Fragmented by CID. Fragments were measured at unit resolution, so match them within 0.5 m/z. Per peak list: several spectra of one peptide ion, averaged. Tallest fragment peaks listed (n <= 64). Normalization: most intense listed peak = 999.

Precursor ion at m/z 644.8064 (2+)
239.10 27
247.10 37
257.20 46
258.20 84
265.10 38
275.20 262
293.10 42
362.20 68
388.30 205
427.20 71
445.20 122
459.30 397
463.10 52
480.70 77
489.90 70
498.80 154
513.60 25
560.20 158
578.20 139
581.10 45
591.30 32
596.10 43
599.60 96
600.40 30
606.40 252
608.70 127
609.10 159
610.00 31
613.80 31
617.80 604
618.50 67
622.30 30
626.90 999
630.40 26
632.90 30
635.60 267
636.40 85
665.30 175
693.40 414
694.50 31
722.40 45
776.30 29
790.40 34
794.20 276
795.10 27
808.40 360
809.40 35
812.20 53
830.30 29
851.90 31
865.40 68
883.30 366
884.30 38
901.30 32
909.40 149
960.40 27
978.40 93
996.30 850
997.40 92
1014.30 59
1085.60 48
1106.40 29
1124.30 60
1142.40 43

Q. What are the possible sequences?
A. EYSTDSFAIQK (prob. 99%)

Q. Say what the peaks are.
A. 257.20: y2-H2O, 258.20: y2-NH3, 265.10: a2, 275.20: y2, 293.10: b2, 362.20: b3-H2O, 388.30: y3, 459.30: y4, 463.10: b4-H2O, 498.80: y9²⁺, 578.20: b5-H2O, 596.10: b5, 606.40: y5, 635.60: precursor-H2O²⁺, 665.30: b6-H2O, 693.40: y6, 694.50: y6 13C, 790.40: y7-H2O, 808.40: y7, 809.40: y7 13C, 830.30: b7, 883.30: b8-H2O, 884.30: b8-H2O 13C, 901.30: b8, 909.40: y8, 978.40: y9-H2O, 1014.30: b9